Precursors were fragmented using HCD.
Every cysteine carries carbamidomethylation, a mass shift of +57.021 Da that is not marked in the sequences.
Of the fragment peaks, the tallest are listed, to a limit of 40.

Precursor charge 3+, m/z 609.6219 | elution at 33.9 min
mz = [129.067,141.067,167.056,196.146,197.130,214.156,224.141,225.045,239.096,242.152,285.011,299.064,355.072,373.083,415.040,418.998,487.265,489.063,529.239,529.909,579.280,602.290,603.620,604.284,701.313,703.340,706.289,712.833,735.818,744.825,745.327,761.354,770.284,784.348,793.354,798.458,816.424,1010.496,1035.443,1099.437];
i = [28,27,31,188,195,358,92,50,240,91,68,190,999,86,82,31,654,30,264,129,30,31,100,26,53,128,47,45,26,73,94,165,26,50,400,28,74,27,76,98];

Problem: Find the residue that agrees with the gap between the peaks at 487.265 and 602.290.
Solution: The separation is 115.025, consistent with aspartate (D) at residue mass 115.027.

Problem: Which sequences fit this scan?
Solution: QLPSEDM(ox)GHLTDPQSR - very strong, 99%

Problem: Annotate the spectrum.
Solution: a_2+ at 214.156 | b_2-H2O+ at 224.141 | b_2+ at 242.152 | y_4+ at 487.265 | y_14+++ at 529.239 | y_10++ at 579.280 | y_5+ at 602.290 | p-H2O+++ at 603.620 | b_11-H2O++ at 604.284 | y_12++ at 701.313 | y_6+ at 703.340 | y_13-H2O++ at 735.818 | y_13++ at 744.825 | y_13++ iso1 at 745.327 | y_14-CH4SO++ at 761.354 | y_14-H2O++ at 784.348 | y_14++ at 793.354 | y_7+ at 816.424 | y_9+ at 1010.496